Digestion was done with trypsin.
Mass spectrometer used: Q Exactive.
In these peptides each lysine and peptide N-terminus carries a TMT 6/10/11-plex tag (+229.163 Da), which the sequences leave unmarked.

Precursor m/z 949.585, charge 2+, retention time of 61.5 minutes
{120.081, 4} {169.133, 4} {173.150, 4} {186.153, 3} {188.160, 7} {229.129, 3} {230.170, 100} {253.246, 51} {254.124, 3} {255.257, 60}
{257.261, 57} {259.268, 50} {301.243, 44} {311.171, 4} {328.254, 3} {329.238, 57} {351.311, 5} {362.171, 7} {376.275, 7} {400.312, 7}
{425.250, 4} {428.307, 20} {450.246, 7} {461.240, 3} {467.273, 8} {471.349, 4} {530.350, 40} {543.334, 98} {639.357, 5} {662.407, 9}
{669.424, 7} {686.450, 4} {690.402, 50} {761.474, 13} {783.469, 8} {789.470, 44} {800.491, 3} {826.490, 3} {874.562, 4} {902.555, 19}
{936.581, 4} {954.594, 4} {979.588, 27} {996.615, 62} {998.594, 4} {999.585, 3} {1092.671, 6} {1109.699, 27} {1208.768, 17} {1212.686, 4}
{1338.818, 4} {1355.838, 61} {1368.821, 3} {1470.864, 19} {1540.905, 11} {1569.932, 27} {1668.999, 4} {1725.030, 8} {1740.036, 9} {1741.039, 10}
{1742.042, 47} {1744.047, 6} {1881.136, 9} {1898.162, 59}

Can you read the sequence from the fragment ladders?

The neutral mass is 1897.155 Da for the 2+ precursor at m/z 949.585.

y ions read from the C-terminal end; the starting point is water plus a proton (19.018):
y1 376.275: +357.257 = K(+229.16)
y3 530.350: +154.075 = a gap (could be G + P, in either order)
y4 686.450: +156.100 = R
y5 800.491: +114.041 = N
y7 996.615: +196.124 = a gap (could be P + V, in either order)
y8 1109.699: +113.084 = L/I
y9 1208.768: +99.069 = V
y10 1355.838: +147.070 = F
y11 1470.864: +115.026 = D
y12 1569.932: +99.068 = V
The whole peptide (MH+) lies 328.23 above the last y ion, matching V with the terminal +229.16

b ladder, read from the N-terminal end, beginning with a proton (1.007):
b1 329.238: +328.231 = V with the terminal +229.16
b2 428.307: +99.069 = V
b3 543.334: +115.027 = D
b4 690.402: +147.068 = F
b5 789.470: +99.068 = V
b6 902.555: +113.085 = L/I
b(n) 1368.821: +466.266 = a gap that this step does not resolve
Step from the final b ion to the whole peptide (MH+ - H2O): 511.33 = a gap that this step does not resolve

These steps get as far as VVDFVL[196.124]NR[154.075]K, leaving the gaps open. Each L may be isoleucine.

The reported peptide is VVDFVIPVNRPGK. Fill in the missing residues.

196.124 Da is PV, whose residues add up to 196.121.
154.075 Da is PG, whose residues add up to 154.074.
The whole peptide comes to 1897.155 Da, against 1897.155 measured.

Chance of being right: 99%
Peak labels:
whole tag: 230.170
b3: 543.334
y7: 996.615
y10: 1355.838
parent: 1898.162
b1: 329.238
b4: 690.402
b5: 789.470
a1: 301.243
y3: 530.350
y12: 1569.932
y7-NH3: 979.588
y8: 1109.699
b2: 428.307
y11: 1470.864
b6: 902.555
y9: 1208.768
a5: 761.474
a4: 662.407
internal PVNR: 467.273
y5-NH3: 783.469
internal VDF: 362.171
y4-NH3: 669.424
y1: 376.275
a2: 400.312
y8-NH3: 1092.671
y10-NH3: 1338.818
internal PVN: 311.171
a6: 874.562
y4: 686.450
imm(F): 120.081
y5: 800.491
b10: 1368.821
internal VDFV: 461.240